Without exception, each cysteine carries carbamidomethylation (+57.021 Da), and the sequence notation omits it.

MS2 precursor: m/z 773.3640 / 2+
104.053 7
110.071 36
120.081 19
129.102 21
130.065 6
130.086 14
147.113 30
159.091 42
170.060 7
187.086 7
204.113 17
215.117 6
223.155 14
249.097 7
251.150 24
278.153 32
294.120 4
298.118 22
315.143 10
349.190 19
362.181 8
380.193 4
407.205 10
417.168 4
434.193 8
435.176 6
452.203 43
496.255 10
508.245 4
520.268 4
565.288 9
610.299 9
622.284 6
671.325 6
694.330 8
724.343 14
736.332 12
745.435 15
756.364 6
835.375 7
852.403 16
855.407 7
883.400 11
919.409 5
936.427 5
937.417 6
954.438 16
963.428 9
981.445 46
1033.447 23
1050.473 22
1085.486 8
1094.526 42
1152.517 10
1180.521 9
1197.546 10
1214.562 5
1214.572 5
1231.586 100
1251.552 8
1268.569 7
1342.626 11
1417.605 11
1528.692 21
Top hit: WQHLEQNNFAMK
Chance of being right: 99%
Modifications: none
Mass error: -3.9 ppm
Matched intensity: 78%
Cleavages seen: 10 of 11
Identified fragments: [(104.05, "immonium M"), (110.07, "immonium H"), (120.08, "immonium F"), (129.10, "y1-H2O"), (130.09, "y1-NH3"), (147.11, "y1"), (159.09, "immonium W"), (223.16, "int HL-CO"), (251.15, "int HL"), (278.15, "y2"), (298.12, "b2-NH3"), (315.14, "b2"), (349.19, "y3"), (362.18, "int HLE-H2O"), (380.19, "int HLE"), (434.19, "b3-H2O"), (435.18, "b3-NH3"), (452.20, "b3"), (496.26, "y4"), (565.29, "b4"), (610.30, "y5"), (671.33, "y11-H2O++"), (694.33, "b5"), (724.34, "y6"), (835.38, "y7-NH3"), (852.40, "y7"), (919.41, "b7-NH3"), (936.43, "b7"), (963.43, "y8-H2O"), (981.45, "y8"), (1033.45, "b8-NH3"), (1050.47, "b8"), (1094.53, "y9"), (1180.52, "b9-NH3"), (1197.55, "b9"), (1214.56, "y10-NH3"), (1231.59, "y10"), (1251.55, "b10-NH3"), (1268.57, "b10"), (1342.63, "y11-NH3")]

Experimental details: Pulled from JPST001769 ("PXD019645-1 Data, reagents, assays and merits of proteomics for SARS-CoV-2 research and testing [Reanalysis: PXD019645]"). Proteins were proteolysed with trypsin. Measured on Orbitrap Fusion Lumos.